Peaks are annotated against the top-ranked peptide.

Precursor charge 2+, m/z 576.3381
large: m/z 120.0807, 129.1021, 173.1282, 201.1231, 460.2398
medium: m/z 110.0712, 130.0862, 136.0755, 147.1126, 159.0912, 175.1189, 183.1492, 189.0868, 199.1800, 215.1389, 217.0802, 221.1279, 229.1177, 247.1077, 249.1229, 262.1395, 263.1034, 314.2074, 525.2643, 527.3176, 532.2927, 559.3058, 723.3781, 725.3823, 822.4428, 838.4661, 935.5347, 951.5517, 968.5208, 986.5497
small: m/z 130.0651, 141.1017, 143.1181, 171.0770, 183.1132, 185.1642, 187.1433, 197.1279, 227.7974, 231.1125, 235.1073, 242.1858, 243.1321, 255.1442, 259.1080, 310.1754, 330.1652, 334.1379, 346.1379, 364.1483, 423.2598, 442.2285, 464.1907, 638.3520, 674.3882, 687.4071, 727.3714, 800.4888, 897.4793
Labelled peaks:
147.11  y1+ +K
310.18  y2+ +Y
525.26  y4+ +SQ
638.35  y5+ +I
725.38  y6+ +S
838.47  y7+ +L
951.55  y8+ +L
201.12  b2+ +SL
314.21  b3+ +L
129.10  y1-H2O+
130.09  y1-NH3+
183.11  b2-H2O+
173.13  a2+
136.08  Y immonium
Proposed sequence: SLLLSISQYK
ID confidence: secure, 99%
Chemical formula: C53H90N12O16; Precursor error: +1.6 ppm; Backbone bonds with an ion: 7 of 9; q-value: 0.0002; From protein: Protein CIP2A (Cip2a, Q8BWY9); Precursor neutral mass: 1150.662 Da
Likely co-fragmented peptide: VEFDTFGELKVPTDK, charge 3, m/z 575.63; its peaks: b2+ 229.12, y2+ 262.14, y4+ 460.24, y5+ 559.31, y6+ 687.41, y7+ 800.49, y9+ 986.55

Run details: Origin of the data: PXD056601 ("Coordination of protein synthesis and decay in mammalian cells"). The specimen is from Mus musculus. The proteins had been digested by trypsin. Fragmentation was carried out by HCD, with Orbitrap Exploris 480 as the instrument.